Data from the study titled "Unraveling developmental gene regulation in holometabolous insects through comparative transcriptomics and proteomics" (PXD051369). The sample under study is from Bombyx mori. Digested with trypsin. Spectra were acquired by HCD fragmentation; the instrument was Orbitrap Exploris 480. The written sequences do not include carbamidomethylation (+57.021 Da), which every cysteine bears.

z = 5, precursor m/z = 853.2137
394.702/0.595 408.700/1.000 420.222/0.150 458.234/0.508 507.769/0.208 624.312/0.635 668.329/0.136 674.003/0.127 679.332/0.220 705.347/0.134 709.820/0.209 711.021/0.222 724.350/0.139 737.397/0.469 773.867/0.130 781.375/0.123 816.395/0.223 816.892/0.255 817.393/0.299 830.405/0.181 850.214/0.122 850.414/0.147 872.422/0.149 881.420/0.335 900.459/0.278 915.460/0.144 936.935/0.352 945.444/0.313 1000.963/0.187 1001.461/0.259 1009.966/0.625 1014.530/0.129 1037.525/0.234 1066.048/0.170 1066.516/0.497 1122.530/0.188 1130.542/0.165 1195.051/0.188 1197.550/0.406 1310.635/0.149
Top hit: HLNQWHVVCEDKLTIEQIEQEANHICHYLGFSSAR
Chance of being right: 0.99
Other candidates: n/a
Modified residues: only the fixed ones
Elemental formula: C186H281N55O57S2
Calculated monoisotopic mass: 4261.0222 Da
Error: +2.3 ppm
Bond coverage: 23 of 34
Fragment ions:
394.702/0.595[unassigned] 408.700/1.000[b6^2+] 420.222/0.150[y4] 458.234/0.508[b7^2+] 507.769/0.208[b8^2+] 624.312/0.635[y6] 668.329/0.136[b16^3+] 674.003/0.127[unassigned] 679.332/0.220[b5] 705.347/0.134[unassigned] 709.820/0.209[b11^2+] 711.021/0.222[b17^3+] 724.350/0.139[y12^2+] 737.397/0.469[y7] 773.867/0.130[b12^2+] 781.375/0.123[y13^2+] 816.395/0.223[b6] 816.892/0.255[y14^2+] 817.393/0.299[y14^2+ isotope] 830.405/0.181[b13^2+] 850.214/0.122[unassigned] 850.414/0.147[unassigned] 872.422/0.149[b14-NH3^2+] 881.420/0.335[y15^2+] 900.459/0.278[y8] 915.460/0.144[b7] 936.935/0.352[y16-NH3^2+] 945.444/0.313[y16^2+] 1000.963/0.187[y17-H2O^2+] 1001.461/0.259[y17-NH3^2+] 1009.966/0.625[y17^2+] 1014.530/0.129[b8] 1037.525/0.234[y9] 1066.048/0.170[unassigned] 1066.516/0.497[y18^2+] 1122.530/0.188[unassigned] 1130.542/0.165[y19^2+] 1195.051/0.188[y20^2+] 1197.550/0.406[y10] 1310.635/0.149[y11]